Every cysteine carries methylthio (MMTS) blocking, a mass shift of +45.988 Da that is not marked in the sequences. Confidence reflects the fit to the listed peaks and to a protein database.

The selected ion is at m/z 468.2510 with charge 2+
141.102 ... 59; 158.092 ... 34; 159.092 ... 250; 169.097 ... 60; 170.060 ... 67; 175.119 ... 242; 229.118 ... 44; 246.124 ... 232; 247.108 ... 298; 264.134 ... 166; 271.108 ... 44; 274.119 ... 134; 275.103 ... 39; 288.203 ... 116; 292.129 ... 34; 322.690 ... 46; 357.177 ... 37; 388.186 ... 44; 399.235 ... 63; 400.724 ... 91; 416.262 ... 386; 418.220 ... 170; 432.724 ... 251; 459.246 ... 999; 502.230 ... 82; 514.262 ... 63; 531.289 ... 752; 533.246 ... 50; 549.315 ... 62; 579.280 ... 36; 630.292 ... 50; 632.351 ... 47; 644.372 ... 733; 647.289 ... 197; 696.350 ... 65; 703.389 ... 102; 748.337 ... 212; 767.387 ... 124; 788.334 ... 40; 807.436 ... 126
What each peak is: {"175.119": "y1", "288.203": "y2", "416.262": "y3", "531.289": "y4", "644.372": "y5", "322.690": "y5++", "807.436": "y6", "292.129": "b2", "158.092": "y1-NH3", "399.235": "y3-NH3", "514.262": "y4-NH3", "274.119": "b2-H2O", "275.103": "b2-NH3", "388.186": "b3-NH3", "502.230": "b4-H2O", "630.292": "b5-H2O", "264.134": "a2", "459.246": "parent-H2O++", "229.118": "internal-LD", "357.177": "internal-LDQ"}
Top hit: QYLDQIR
Posterior probability: 0.99
PTMs: none
Chemical formula: C41H66N12O13
Monoisotopic mass: 934.4872 Da
Precursor error: +0.2 ppm
Intensity explained: 63%
From protein: Histone deacetylase 3 (Hdac3, O88895)
Precursor neutral mass: 934.487 Da
Order not shown by the fragments: none
Likely also present: WTNDGWR (2+, m/z 467.71): y3 418.220, y4 533.246, y5 647.289, y6 748.337

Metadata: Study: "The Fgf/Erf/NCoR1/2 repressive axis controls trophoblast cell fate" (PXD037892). Material from Mus musculus was analysed. Conditions of this sample: strain: TSGFP trophoblast stem cell line; material: trophoblast stem cells; genotype: Tbl1x-3xFlag overexpression; treatment: PD0325901; dose: 3 µM; extract: anti-FLAG co-immunoprecipitation of nuclear extract, on-bead digest; method: Orbitrap Fusion Lumos. Proteolysis was carried out with trypsin. Fragmentation type: HCD.